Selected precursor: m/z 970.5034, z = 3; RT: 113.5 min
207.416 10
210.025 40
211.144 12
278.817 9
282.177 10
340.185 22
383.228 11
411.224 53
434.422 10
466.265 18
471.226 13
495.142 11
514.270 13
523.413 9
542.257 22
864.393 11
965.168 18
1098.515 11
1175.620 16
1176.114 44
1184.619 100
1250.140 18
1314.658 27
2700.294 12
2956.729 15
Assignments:
y20++ 1184.619
y21++ 1250.140
y22++ 1314.658
b3 282.177
b4 411.224
b5 542.257
y20-H2O++ 1175.620
y20-NH3++ 1176.114
a4 383.228
a5 514.270
PL internal 211.144
PLE internal 340.185
PLEM internal 471.226
Peptide: APLEMPLVSNFHRPTSVETLTERER, about even
Measured neutral mass: 2908.488 Da

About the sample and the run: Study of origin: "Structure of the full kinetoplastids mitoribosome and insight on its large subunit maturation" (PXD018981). Organisms in this study: Leishmania tarentolae and Trypanosoma cruzi cruzi. Cleavage enzyme: trypsin. MS used: Q Exactive.